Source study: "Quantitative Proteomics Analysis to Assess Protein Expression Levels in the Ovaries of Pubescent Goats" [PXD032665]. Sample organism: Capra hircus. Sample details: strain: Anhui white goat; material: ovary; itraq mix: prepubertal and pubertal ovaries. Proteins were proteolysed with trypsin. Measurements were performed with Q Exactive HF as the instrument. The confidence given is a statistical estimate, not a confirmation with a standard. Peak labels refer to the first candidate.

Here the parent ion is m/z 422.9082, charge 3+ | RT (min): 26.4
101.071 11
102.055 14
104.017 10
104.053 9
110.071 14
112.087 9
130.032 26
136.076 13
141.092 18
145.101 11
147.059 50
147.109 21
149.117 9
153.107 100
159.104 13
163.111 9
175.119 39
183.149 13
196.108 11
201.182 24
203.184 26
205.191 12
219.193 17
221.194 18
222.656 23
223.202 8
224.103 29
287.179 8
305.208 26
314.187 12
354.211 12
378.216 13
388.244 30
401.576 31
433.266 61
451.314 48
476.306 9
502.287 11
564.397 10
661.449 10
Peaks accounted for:
y1 175.119
y3²⁺ 222.656
y4²⁺ 287.179
p-CH4SO³⁺ 401.576
Imm-E 102.055
Imm-M 104.053
Imm-R-NH3 112.087
Leading candidate: [iTRAQ8plex]-M[Oxidation]LEEIRR
Confidence: probable
Modifications: an iTRAQ 8-plex tag on the N-terminus and oxidation on M1 | Formula: C46[13C]7H95N16[15N]O16S | Calculated mass: 1265.7069 Da | Mass error: -3.2 ppm | Bond coverage: 3 of 6 | Neutral mass: 1265.703 Da